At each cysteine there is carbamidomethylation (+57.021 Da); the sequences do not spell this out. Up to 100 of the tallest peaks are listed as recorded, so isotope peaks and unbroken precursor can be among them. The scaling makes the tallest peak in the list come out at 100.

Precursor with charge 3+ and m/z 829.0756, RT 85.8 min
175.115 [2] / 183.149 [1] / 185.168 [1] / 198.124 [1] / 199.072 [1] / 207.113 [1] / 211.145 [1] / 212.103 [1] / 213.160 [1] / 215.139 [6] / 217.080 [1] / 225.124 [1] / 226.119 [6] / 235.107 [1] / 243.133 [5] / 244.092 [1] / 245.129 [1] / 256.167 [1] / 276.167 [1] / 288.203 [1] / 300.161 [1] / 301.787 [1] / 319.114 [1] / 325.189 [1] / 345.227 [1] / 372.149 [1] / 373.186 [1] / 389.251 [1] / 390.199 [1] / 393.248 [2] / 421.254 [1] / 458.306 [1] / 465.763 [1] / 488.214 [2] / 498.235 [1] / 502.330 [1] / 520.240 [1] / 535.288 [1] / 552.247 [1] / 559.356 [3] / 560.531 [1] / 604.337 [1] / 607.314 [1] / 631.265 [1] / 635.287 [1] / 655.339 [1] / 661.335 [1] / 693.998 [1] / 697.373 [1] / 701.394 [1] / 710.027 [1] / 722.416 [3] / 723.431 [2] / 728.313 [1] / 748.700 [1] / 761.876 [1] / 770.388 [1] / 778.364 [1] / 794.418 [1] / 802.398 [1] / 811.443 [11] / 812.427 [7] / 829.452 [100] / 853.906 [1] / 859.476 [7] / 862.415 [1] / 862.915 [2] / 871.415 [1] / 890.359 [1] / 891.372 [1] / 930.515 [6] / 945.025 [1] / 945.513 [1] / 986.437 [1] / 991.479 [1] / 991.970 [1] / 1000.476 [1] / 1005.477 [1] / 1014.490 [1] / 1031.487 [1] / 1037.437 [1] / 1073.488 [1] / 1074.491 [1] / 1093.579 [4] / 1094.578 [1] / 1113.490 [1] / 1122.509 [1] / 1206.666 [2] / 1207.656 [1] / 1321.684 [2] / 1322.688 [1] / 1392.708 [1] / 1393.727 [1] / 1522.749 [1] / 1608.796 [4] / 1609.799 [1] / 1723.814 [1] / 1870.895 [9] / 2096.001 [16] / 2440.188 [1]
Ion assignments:
y2	276.167
y3	389.251
y4	502.330
y5	559.356
y6	722.416
y7	859.476
y8	930.515
y8^2	465.763
y9	1093.579
y10	1206.666
y11	1321.684
y12	1392.708
y14	1608.796
y15	1723.814
y15^2	862.415
y16	1870.895
y18	2096.001
b2	243.133
b3	390.199
y15-17^2	853.906
y17-17^2	991.479
b2-18	225.124
a2	215.139
internal PQ-28	198.124
internal SE-18	199.072
internal YA-28	207.113
internal SE	217.080
internal PQ	226.119
internal YA	235.107
internal FP	245.129
internal FPQ	373.186
internal PQFD	488.214
y9 13C	1094.578
y11 13C	1322.688
y14 13C	1609.799
Peptide call: ELFPQFDSEADLYAHYGLLTR
Certainty: 0.99
Close rivals: n/a
Mods: none | Formula: C115H165N27O35 | Monoisotopic mass: 2484.1961 Da | Precursor mass error: +3.6 ppm | Share of listed intensity explained: 36% | Bonds covered: 16 of 20 | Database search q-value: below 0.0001

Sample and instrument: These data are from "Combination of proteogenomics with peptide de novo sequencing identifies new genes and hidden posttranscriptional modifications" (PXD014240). This one is from Sordaria macrospora. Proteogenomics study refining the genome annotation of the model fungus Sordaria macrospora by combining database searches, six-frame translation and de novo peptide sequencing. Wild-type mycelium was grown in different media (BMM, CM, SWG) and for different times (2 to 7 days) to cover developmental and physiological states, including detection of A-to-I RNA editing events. Experimental condition: strain: R19027 (wild type); genotype: wild type; genome: PRJNA391581; material: mycelium; time: 7 days; medium: BMM liquid medium; method: trypsin digestion, pH 8. The peptides come from proteins digested with trypsin.